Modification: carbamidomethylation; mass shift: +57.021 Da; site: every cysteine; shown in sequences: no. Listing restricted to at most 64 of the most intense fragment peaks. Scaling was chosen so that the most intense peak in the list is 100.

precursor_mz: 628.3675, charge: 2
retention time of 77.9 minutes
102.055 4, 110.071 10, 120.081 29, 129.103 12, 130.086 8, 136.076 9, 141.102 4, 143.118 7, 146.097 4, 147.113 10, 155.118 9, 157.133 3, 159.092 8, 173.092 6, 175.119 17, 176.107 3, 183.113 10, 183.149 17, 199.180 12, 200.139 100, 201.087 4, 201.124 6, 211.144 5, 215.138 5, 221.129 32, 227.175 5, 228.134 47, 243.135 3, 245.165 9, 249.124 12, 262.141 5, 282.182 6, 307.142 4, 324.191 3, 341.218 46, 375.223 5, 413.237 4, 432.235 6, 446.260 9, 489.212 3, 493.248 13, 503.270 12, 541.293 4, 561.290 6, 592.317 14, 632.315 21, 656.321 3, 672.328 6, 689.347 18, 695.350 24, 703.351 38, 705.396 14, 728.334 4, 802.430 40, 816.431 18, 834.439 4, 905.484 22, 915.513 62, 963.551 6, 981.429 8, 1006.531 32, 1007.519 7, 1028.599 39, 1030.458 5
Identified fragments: 147.113 (y1 +K); 262.141 (y2 +D); 375.223 (y3 +L); 446.260 (y4 +A); 561.290 (y5 +D); 689.347 (y6 +Q); 802.430 (y7 +L); 915.513 (y8 +L); 1028.599 (y9 +I); 228.134 (b2 +NL); 341.218 (b3 +I); 129.103 (y1-H2O); 130.086 (y1-NH3); 324.191 (b3-NH3); 200.139 (a2); 199.180 (int. LI-CO); 227.175 (int. LI)
Possible sequences:
1. NLILLQDALDK	99%
Modified residues: none | Elemental formula: C56H98N14O18 | Error: +1.7 ppm | Share of listed intensity explained: 47% | Bond coverage: 9 of 10 | Protein match: Paramyosin, long form (Prm, P35415) | Taxon: Drosophila melanogaster | Stretches of unproven order: N1-L2

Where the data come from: Species sampled: Drosophila melanogaster. Proteomic analysis of sperm isolated from seminal vesicles of Drosophila melanogaster males to expand the sperm proteome. Sperm came from 7-day-old virgin and mated males, about 300 males pooled per replicate, with two biological replicates per condition planned. Experimental condition: strain: w1118; material: sperm from seminal vesicles; time: 7 days old; medium: cornmeal medium. The protease here was trypsin. Acquisition instrument: Q Exactive.